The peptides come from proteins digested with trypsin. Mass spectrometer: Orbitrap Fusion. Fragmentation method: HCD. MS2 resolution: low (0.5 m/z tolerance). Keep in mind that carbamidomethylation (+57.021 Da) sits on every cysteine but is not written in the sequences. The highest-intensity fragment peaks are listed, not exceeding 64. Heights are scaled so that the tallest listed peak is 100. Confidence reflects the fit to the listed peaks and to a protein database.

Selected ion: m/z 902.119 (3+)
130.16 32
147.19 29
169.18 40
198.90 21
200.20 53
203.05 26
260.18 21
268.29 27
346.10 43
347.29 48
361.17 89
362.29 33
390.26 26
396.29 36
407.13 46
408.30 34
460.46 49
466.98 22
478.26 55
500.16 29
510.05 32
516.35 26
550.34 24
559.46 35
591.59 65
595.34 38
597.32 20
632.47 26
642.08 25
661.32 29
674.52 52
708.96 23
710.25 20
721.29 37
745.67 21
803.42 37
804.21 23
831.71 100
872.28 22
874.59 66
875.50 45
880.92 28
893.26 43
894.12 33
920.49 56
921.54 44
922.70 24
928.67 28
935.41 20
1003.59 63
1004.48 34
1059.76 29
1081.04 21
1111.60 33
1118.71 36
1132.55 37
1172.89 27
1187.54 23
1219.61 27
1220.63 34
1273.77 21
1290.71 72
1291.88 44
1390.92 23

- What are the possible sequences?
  {"FMQALEEAPVAQVASEEAEDVVTLK": "99%"}

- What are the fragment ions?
  147.19: y1, 260.18: y2, 361.17: y3, 390.26: b3-NH3, 407.13: b3, 460.46: y4, 478.26: b4, 559.46: y5, 674.52: y6, 803.42: y7, 874.59: y8, 875.50: y8 13C, 893.26: y17++, 920.49: b8, 928.67: y18++, 1003.59: y9, 1004.48: y9 13C, 1132.55: y10, 1172.89: b22++, 1187.54: b11, 1219.61: y11, 1273.77: y12-NH3, 1290.71: y12, 1291.88: y12 13C

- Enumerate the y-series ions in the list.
  y1, y2, y3, y4, y5, y6, y7, y8, y9, y10, y11, y12, y17 and y18.

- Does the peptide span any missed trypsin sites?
  None present.

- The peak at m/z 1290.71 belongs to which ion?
  The ion at m/z 1290.71 is y12, corresponding to the last 12 residues (ASEEAEDVVTLK), charge 1+.